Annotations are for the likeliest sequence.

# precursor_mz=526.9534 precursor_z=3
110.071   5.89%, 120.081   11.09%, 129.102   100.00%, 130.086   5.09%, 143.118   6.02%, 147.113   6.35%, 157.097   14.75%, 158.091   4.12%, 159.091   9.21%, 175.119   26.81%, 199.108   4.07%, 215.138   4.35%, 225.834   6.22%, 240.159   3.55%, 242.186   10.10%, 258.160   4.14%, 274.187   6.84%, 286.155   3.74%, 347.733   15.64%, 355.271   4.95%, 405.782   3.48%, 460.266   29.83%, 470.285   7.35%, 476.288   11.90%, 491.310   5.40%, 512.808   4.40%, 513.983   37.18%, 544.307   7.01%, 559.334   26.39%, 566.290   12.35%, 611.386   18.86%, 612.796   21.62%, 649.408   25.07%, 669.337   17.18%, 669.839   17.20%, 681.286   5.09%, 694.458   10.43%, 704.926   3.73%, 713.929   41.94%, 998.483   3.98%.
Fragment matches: 147.113 = y1+ | 544.307 = y5+ | 998.483 = y9+ | 612.796 = y11++ | 669.337 = y12++ | 242.186 = b2+ | 355.271 = b3+ | 129.102 = y1-H2O+ | 130.086 = y1-NH3+ | 120.081 = F immonium | 669.839 = y12++ iso1
Matches:
- LKIPEGLFDPSNVK with a sodium ion in place of a proton (+21.982 Da); the site is not settled, probability 0.40
Neutral mass: 1577.838 Da

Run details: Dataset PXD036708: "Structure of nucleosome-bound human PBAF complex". The sample was taken from Homo sapiens. Conditions of this sample: strain: Expi293F; material: purified recombinant PBAF complex bound to acetylated nucleosome; treatment: DSS cross-linking with ADP-BeF3. The peptides come from proteins digested with trypsin. Fragmentation by HCD; spectra measured on Q Exactive.